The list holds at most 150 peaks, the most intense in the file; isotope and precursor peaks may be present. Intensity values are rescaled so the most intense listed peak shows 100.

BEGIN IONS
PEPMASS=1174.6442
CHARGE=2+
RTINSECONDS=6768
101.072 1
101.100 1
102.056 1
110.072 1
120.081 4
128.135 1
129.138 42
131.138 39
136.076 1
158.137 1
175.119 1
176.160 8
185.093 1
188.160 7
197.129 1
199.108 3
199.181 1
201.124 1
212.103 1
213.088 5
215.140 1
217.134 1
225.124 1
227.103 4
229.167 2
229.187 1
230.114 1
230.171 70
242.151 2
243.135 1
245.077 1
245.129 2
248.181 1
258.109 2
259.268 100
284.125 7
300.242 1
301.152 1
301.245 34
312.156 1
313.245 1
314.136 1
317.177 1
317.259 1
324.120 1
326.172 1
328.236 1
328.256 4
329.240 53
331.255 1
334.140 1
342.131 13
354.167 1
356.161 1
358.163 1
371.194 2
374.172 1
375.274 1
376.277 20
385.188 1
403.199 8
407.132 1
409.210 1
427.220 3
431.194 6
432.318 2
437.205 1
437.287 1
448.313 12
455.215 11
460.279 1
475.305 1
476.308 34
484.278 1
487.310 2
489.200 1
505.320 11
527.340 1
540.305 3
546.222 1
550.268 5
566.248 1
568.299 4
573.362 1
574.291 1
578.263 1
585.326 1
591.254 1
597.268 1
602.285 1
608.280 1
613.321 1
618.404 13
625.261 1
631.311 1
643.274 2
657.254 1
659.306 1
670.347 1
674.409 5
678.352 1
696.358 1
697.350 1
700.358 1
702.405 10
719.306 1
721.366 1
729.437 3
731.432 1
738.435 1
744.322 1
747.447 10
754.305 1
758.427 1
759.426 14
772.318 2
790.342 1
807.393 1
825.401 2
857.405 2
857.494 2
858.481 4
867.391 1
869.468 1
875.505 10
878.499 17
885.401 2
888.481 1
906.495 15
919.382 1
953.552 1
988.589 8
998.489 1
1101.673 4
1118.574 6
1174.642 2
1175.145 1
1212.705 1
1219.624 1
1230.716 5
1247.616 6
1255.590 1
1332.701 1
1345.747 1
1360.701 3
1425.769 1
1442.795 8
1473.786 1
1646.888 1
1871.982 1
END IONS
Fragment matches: 376.277 -> y1, 505.320 -> y2, 618.404 -> y3, 747.447 -> y4, 875.505 -> y5, 988.589 -> y6, 1101.673 -> y7, 1230.716 -> y8, 1345.747 -> y9, 1442.795 -> y10, 1646.888 -> y12, 329.240 -> b1, 476.308 -> b2, 573.362 -> b3, 702.405 -> b4, 759.426 -> b5, 906.495 -> b6, 1118.574 -> b8, 1247.616 -> b9, 1360.701 -> b10, 1473.786 -> b11, 487.310 -> y2-H2O, 729.437 -> y4-H2O, 857.494 -> y5-H2O, 858.481 -> y5-NH3, 1212.705 -> y8-H2O, 1425.769 -> y10-NH3, 301.245 -> a1, 448.313 -> a2, 674.409 -> a4, 731.432 -> a5, 878.499 -> a6, 1219.624 -> a9, 1332.701 -> a10, 1174.642 -> prec++, 185.093 -> int. PD-CO, 199.108 -> int. PE-CO, 213.088 -> int. PD, 215.140 -> int. EL-CO, 217.134 -> int. FP-CO, 225.124 -> int. EL-H2O, 227.103 -> int. PE, 230.114 -> int. QE-CO, 242.151 -> int. LQ, 243.135 -> int. EL, 245.077 -> int. DE, 245.129 -> int. FP, 258.109 -> int. QE, 284.125 -> int. PEG, 324.120 -> int. PDE-H2O, 334.140 -> int. EGF, 342.131 -> int. PDE, 356.161 -> int. FPE-H2O, 358.163 -> int. DEL, 371.194 -> int. LQE, 374.172 -> int. FPE, 431.194 -> int. FPEG, 455.215 -> int. PDEL, 484.278 -> int. ELLQ, 489.200 -> int. FPDE, 568.299 -> int. PDELL, 643.274 -> int. PEGFPD, 696.358 -> int. PDELLQ, 101.072 -> immonium Q, 102.056 -> immonium E, 120.081 -> immonium F, 230.171 -> tag ion, 128.135 -> reporter, 129.138 -> reporter, 131.138 -> reporter, 1175.145 -> prec++ 13C
Hits:
* (+229.16)-VFPEGFPDELLQELEK(+229.16) - 0.99
PTMs: a TMT 6/10/11-plex tag on the N-terminus and a TMT 6/10/11-plex tag on K16; Formula: C104[13C]8H172N20[15N]2O32; Calculated mass: 2347.2717 Da; Backbone bonds with an ion: 15 of 15; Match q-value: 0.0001; Source protein: Phosphopentomutase (drm, P46353); Taxon: Bacillus subtilis; Stretches of unproven order: none

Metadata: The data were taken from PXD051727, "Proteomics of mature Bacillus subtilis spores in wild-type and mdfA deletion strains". Taxonomy: Bacillus subtilis PY79. Sample conditions: strain: PY79; material: mature spores; extract: high pH reversed-phase peptide fraction; fraction: 4. Enzyme used for proteolysis: trypsin. Mass spectrometer used: Orbitrap Fusion.